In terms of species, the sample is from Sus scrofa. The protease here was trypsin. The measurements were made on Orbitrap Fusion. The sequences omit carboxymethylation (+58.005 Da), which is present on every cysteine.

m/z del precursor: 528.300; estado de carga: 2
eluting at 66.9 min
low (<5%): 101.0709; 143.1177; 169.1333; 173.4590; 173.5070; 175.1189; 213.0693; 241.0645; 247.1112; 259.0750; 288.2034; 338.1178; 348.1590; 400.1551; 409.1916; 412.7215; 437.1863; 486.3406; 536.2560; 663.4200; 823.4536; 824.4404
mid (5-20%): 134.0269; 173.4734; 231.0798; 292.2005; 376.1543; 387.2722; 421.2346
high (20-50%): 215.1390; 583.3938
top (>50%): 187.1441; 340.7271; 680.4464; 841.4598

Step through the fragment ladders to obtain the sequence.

For the precursor at m/z 528.300 in charge state 2+, the neutral mass is 1054.585 Da.

y ladder (C-terminus first), start = water + proton (19.018):
y1 175.1189: +156.1011 = R
y2 288.2034: +113.0845 = L/I
y3 387.2722: +99.0688 = V
y4 486.3406: +99.0684 = V
y5 583.3938: +97.0532 = P
y6 680.4464: +97.0526 = P
y7 841.4598: +161.0134 = C(+58.01)
MH+ exceeds the last y ion by 214.13, corresponding to a gap (could be L/I + T, in either order)

From the N-terminus, the b series, with one proton (1.007) as its origin:
b2 215.1390: +214.1317 = a gap (could be L/I + T, in either order)
b3 376.1543: +161.0153 = C(+58.01)

These singly charged ions give only part of the sequence: <gap 214.1317>CPPVVLR. Read L as L or I.

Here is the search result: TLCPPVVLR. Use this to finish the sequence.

Gap 214.1317 -> TL (214.132)
Whole peptide: calculated 1054.585 Da, measured 1054.585.

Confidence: 0.99
Fragment annotation:
- y1, 175.1189
- a2, 187.1441
- b2, 215.1390
- int(CP-28), 231.0798
- int(CP), 259.0750
- y2, 288.2034
- y5^2+, 292.2005
- y6^2+, 340.7271
- a3, 348.1590
- b3, 376.1543
- y3, 387.2722
- y7-17^2+, 412.7215
- y7^2+, 421.2346
- y4, 486.3406
- y5, 583.3938
- y6-17, 663.4200
- y6, 680.4464
- y7-17, 824.4404
- y7, 841.4598